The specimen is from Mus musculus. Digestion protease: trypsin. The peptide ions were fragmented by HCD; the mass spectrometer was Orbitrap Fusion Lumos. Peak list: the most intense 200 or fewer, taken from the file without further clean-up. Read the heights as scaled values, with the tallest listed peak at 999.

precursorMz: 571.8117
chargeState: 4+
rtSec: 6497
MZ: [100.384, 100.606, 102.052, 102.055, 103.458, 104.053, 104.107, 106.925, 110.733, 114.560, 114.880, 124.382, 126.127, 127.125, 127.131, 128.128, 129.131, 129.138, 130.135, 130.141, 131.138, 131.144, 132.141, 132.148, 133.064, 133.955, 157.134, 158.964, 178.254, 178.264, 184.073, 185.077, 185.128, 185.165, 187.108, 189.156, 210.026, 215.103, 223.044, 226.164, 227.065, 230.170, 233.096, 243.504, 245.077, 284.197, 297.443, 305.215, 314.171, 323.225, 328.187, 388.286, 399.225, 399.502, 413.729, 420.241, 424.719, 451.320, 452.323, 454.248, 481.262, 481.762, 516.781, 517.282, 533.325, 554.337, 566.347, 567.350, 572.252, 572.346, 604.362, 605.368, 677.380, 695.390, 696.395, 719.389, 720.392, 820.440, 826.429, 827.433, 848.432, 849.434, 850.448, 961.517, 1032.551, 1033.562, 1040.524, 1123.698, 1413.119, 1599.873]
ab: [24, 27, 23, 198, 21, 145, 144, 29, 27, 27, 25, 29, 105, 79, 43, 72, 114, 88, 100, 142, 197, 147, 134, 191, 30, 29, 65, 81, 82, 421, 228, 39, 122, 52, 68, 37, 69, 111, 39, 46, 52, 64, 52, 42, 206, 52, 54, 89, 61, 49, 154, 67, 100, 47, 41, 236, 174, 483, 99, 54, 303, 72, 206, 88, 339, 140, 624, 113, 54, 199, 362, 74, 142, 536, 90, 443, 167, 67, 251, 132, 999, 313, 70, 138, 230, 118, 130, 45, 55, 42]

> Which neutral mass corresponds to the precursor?
It is 2283.218 Da, since (m/z − 1.00728) × 4 gives that value.

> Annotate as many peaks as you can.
{"102.06": "imm E", "104.05": "imm M", "126.13": "tag reporter", "127.13": "tag reporter", "127.13": "tag reporter", "128.13": "tag reporter", "129.13": "tag reporter", "129.14": "tag reporter", "130.14": "tag reporter", "130.14": "tag reporter", "131.14": "tag reporter", "131.14": "tag reporter", "132.14": "tag reporter", "132.15": "tag reporter", "157.13": "int. LA-CO", "185.13": "int. LA", "187.11": "int. VD-CO", "215.10": "int. VD", "226.16": "y(1)++", "227.07": "int. DE-H2O", "245.08": "int. DE", "284.20": "int. ALV", "305.22": "whole tag", "314.17": "int. ELA", "328.19": "int. LVD", "399.23": "int. ALVD", "420.24": "b(1)+", "451.32": "y(1)+", "452.32": "y(1)+ isotope", "454.25": "y(5)-H2O++", "533.33": "b(2)+", "566.35": "y(2)+", "567.35": "y(2)+ isotope", "604.36": "b(3)+", "605.37": "b(3)+ isotope", "677.38": "y(3)-H2O+", "695.39": "y(3)+", "696.40": "y(3)+ isotope", "719.39": "b(4)+", "720.39": "b(4)+ isotope", "820.44": "a(5)+", "826.43": "y(4)+", "827.43": "y(4)+ isotope", "848.43": "b(5)+", "849.43": "b(5)+ isotope", "961.52": "b(6)+", "1032.55": "b(7)+", "1033.56": "b(7)+ isotope", "1040.52": "y(6)+"}

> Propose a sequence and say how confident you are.
(tmtpro)-DLADELALVDVMEDK(tmtpro) (near certain)

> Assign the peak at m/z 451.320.
m/z 451.320 represents y(1)+, namely the last residue (K), charge 1+.

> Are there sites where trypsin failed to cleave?
Missed sites: 0.

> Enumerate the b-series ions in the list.
b1, b2, b3, b4, b5, b6 and b7.